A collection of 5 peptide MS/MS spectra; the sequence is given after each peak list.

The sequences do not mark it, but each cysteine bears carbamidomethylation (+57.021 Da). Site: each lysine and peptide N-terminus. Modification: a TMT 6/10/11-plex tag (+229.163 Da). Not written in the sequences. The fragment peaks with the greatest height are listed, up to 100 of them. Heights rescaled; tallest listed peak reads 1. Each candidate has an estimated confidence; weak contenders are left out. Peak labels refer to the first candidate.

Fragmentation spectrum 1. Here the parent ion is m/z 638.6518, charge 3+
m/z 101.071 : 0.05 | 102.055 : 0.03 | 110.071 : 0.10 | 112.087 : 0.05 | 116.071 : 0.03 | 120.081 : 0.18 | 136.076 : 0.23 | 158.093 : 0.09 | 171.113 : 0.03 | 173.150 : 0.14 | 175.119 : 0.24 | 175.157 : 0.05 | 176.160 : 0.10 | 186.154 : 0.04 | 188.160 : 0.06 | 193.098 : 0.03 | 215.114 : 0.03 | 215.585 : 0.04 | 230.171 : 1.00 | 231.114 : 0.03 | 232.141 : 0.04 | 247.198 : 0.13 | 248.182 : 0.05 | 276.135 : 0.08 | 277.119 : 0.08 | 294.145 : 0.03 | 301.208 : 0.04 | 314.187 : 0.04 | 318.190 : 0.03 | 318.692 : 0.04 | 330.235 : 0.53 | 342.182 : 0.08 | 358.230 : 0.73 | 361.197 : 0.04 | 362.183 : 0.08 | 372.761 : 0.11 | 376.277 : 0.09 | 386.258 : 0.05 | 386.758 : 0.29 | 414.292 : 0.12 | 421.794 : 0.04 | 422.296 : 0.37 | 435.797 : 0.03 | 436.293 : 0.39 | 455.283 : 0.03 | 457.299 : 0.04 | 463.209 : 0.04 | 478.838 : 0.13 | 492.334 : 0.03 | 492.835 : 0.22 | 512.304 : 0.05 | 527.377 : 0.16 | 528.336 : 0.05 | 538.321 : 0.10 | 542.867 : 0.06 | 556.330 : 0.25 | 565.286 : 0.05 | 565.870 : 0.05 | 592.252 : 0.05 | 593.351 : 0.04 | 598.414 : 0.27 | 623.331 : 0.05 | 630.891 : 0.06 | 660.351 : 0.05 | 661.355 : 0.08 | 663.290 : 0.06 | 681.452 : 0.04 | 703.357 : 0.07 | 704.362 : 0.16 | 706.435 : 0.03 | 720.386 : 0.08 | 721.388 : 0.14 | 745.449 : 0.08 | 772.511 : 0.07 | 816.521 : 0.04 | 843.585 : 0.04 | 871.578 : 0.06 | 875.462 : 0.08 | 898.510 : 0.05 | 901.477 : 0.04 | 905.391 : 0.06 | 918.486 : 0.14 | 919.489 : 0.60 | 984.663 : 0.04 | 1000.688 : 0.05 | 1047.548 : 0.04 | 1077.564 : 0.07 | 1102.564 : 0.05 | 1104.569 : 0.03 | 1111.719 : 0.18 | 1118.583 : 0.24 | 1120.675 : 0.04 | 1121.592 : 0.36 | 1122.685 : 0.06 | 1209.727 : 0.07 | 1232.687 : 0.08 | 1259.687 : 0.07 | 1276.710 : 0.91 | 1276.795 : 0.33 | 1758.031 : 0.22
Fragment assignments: [(101.071, "Q immonium"), (102.055, "E immonium"), (112.087, "R-17 immonium"), (136.076, "Y immonium"), (158.093, "y(1)-17"), (175.119, "y(1)"), (230.171, "cleaved tag"), (301.208, "b(1)"), (414.292, "b(2)"), (463.209, "y(3)"), (527.377, "b(3)"), (592.252, "y(4)"), (598.414, "b(4)"), (663.290, "y(5)"), (681.452, "b(5)-64"), (745.449, "b(5)"), (905.391, "y(7)")]
Leading candidate: ALLAM[Oxidation]YTNQAEQCR
P(correct): 0.90
Molecular formula: C77[13C]4H133N22[15N]O26S2
Mass error: -0.1 ppm
Share of listed intensity explained: 21%
Bond coverage: 10 of 13

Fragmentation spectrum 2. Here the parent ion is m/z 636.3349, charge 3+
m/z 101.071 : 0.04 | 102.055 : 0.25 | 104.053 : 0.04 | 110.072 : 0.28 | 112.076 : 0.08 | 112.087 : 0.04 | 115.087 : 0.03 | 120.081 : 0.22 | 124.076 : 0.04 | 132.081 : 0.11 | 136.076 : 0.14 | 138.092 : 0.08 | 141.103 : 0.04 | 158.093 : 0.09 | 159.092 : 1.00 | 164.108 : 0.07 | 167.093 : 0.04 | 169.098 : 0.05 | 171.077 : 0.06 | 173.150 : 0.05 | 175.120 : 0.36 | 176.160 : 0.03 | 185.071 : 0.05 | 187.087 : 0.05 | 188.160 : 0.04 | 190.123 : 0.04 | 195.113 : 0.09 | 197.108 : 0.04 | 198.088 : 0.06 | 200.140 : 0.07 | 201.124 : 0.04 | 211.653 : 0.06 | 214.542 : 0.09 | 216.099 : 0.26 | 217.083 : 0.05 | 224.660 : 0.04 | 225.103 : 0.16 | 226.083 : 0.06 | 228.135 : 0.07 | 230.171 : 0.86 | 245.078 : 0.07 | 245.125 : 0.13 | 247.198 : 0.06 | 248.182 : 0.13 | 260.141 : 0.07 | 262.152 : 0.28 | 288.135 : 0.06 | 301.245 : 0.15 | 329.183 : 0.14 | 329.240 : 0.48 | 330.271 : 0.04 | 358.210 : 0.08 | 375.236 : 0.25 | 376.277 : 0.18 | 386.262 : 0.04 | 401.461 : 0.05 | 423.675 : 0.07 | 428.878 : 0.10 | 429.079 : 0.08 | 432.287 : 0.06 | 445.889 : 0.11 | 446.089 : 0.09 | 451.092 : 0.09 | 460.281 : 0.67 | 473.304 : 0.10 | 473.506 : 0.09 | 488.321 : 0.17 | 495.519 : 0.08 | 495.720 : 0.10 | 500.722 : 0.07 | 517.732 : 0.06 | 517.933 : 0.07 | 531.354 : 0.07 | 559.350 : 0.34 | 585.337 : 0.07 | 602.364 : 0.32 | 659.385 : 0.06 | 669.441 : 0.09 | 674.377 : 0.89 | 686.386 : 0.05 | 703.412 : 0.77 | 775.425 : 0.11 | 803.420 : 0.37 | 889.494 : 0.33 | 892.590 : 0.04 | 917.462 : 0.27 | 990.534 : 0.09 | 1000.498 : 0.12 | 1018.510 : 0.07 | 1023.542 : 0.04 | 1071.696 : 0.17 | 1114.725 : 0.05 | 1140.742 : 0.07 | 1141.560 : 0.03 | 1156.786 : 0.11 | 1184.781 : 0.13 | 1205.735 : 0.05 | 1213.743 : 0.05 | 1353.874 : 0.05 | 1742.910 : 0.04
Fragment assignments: [(102.055, "E immonium"), (104.053, "M immonium"), (112.087, "R-17 immonium"), (158.093, "y(1)-17"), (159.092, "W immonium"), (175.120, "y(1)"), (198.088, "internal NT-18"), (200.140, "internal NL-28"), (201.124, "internal LS"), (216.099, "internal NT"), (217.083, "internal DE-28"), (228.135, "internal NL"), (230.171, "cleaved tag"), (245.078, "internal DE"), (245.125, "y(2)-17"), (260.141, "internal TW-28"), (262.152, "y(2)"), (288.135, "internal TW"), (301.245, "a(1)"), (329.183, "internal TNL"), (329.240, "b(1)"), (358.210, "y(3)-17"), (375.236, "y(3)"), (432.287, "a(2)"), (460.281, "b(2)"), (488.321, "y(4)"), (531.354, "a(3)"), (559.350, "b(3)"), (585.337, "y(5)-17"), (602.364, "y(5)"), (674.377, "b(4)"), (686.386, "y(6)-17"), (703.412, "y(6)"), (775.425, "a(5)"), (803.420, "b(5)"), (889.494, "y(7)"), (917.462, "b(6)"), (990.534, "y(8)"), (1000.498, "b(7)-18"), (1018.510, "b(7)")]
Leading candidate: VMVDENTWTNLLSR
P(correct): 0.99
Molecular formula: C80[13C]4H136N21[15N]O26S
Mass error: +0.4 ppm
Share of listed intensity explained: 67%
Bond coverage: 13 of 13

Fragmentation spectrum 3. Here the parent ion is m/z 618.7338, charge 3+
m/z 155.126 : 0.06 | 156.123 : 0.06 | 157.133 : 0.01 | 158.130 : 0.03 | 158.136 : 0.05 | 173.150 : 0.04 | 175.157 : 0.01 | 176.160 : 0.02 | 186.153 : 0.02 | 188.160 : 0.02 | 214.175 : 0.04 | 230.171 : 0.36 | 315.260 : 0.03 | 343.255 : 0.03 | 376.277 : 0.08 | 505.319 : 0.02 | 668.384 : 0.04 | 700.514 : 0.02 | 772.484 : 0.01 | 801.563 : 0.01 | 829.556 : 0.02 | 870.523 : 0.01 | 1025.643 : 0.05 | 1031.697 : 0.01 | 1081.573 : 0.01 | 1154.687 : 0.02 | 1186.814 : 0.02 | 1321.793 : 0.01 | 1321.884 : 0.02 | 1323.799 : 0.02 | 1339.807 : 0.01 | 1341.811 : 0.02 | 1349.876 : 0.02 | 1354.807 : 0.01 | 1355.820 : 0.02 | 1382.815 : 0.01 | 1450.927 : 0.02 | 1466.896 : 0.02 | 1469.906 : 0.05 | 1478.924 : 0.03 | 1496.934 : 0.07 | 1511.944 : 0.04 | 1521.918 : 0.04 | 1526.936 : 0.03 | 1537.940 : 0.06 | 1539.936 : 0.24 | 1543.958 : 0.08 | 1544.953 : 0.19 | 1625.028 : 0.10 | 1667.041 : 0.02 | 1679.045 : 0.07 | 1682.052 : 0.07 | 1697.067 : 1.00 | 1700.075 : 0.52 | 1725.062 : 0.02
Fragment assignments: [(230.171, "cleaved tag"), (315.260, "a(1)"), (343.255, "b(1)"), (376.277, "y(1)"), (505.319, "y(2)"), (668.384, "y(3)"), (700.514, "b(2)"), (801.563, "a(3)"), (829.556, "b(3)"), (1025.643, "y(4)"), (1154.687, "y(5)"), (1186.814, "b(4)"), (1321.884, "a(5)"), (1349.876, "b(5)"), (1450.927, "a(6)"), (1478.924, "b(6)"), (1511.944, "y(6)")]
Leading candidate: LKEKYEK
P(correct): 0.90
Molecular formula: C75[13C]16H152N14[15N]4O21
Mass error: -0.1 ppm
Share of listed intensity explained: 21%
Bond coverage: 6 of 6

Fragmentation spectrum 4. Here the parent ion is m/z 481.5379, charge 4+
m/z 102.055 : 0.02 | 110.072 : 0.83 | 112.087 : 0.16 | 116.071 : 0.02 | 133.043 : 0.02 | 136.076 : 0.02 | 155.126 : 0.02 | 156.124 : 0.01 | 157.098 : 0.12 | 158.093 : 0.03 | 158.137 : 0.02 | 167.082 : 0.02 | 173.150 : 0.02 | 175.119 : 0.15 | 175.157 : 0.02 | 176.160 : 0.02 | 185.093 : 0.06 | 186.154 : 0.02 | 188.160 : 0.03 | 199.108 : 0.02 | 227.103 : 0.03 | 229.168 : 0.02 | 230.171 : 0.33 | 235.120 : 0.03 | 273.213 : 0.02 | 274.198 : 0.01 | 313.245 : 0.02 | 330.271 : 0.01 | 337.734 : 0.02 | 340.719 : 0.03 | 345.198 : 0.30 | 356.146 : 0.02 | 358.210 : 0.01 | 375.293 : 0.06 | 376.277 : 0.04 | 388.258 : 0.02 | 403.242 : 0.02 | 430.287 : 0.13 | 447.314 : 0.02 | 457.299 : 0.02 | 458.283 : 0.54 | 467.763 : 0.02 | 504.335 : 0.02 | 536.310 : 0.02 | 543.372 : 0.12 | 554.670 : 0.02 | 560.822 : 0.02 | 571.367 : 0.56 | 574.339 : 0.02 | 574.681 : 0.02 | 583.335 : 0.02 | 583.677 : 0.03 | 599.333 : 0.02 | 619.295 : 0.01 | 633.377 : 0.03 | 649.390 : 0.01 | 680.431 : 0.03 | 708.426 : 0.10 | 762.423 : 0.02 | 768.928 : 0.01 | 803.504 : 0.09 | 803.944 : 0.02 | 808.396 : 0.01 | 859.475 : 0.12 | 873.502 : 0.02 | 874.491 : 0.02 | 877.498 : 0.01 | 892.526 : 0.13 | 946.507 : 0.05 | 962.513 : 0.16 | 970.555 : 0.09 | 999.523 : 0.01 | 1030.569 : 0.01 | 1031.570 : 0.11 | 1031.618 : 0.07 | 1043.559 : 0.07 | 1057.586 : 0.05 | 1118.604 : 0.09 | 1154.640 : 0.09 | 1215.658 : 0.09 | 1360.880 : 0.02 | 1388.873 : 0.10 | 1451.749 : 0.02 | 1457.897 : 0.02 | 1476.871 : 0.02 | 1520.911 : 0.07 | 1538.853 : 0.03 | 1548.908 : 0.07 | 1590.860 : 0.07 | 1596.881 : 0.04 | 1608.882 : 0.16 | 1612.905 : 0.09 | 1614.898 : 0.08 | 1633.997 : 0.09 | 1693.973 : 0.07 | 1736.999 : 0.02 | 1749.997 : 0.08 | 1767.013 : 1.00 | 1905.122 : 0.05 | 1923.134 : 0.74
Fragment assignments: [(102.055, "E immonium"), (112.087, "R-17 immonium"), (133.043, "C(cam) immonium"), (158.093, "y(1)-17"), (175.119, "y(1)"), (230.171, "cleaved tag"), (337.734, "b(2)^2+"), (358.210, "y(3)-17"), (554.670, "b(8)^3+"), (560.822, "y(7)^2+"), (583.677, "b(9)^3+"), (803.504, "b(3)"), (892.526, "y(5)"), (1031.618, "b(5)"), (1360.880, "a(6)"), (1388.873, "b(6)"), (1520.911, "a(7)"), (1548.908, "b(7)"), (1923.134, "precursor")]
Leading candidate: SKEIDKCLSR
P(correct): 0.90
Molecular formula: C74[13C]12H150N19[15N]3O24S
Mass error: -0.1 ppm
Share of listed intensity explained: 25%
Bond coverage: 7 of 9

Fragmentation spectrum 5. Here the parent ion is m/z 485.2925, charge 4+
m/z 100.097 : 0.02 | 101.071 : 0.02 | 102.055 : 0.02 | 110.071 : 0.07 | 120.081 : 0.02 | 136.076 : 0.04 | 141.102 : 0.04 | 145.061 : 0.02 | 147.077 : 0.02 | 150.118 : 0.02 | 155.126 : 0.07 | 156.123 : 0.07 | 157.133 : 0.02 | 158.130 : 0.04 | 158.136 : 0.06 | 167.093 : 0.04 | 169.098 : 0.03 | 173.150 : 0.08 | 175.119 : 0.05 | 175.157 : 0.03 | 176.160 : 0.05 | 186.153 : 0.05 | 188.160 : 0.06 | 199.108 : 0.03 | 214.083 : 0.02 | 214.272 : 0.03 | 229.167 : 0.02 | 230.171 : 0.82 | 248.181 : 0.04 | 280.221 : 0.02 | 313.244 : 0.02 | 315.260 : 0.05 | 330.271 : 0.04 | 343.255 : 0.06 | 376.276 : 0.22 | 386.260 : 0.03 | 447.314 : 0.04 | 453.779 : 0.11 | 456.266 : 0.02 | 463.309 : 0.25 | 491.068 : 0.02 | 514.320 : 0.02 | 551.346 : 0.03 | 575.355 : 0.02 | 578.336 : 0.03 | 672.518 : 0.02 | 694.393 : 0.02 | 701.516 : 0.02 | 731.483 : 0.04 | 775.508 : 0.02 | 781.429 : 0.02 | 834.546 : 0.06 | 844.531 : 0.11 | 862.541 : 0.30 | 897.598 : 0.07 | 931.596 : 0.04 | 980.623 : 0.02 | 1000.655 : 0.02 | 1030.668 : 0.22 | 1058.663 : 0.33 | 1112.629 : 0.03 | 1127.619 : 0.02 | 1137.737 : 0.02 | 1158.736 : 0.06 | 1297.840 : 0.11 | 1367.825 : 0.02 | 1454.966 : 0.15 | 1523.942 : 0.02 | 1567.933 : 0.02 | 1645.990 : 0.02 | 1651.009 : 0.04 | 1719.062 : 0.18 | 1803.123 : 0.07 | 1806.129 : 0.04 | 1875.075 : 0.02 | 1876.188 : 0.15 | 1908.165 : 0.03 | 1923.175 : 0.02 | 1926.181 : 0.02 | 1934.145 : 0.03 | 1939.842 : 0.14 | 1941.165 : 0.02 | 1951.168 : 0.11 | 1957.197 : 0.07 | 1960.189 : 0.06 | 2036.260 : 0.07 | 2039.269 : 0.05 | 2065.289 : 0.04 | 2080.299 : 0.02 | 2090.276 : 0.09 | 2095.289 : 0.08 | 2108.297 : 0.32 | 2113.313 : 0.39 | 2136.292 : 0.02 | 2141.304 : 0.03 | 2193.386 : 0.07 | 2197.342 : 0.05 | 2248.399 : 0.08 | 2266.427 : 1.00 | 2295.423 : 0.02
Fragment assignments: [(230.171, "cleaved tag"), (376.276, "y(1)"), (463.309, "y(2)"), (694.393, "y(5)"), (775.508, "b(3)"), (781.429, "y(6)"), (834.546, "a(4)"), (844.531, "b(4)-18"), (862.541, "b(4)"), (1030.668, "a(6)"), (1058.663, "b(6)")]
Leading candidate: SKTSPVVSGSSSK
P(correct): 0.99
Molecular formula: C75[13C]12H151N18[15N]3O27
Mass error: +0.4 ppm
Share of listed intensity explained: 30%
Bond coverage: 7 of 12

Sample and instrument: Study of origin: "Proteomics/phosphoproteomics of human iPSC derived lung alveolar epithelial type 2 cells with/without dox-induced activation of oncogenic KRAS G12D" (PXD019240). Source organism: Homo sapiens. Proteins were cut into peptides with trypsin. Acquisition was done on Q Exactive HF-X. The software merged each recognised isotope cluster into one peak at charge 1.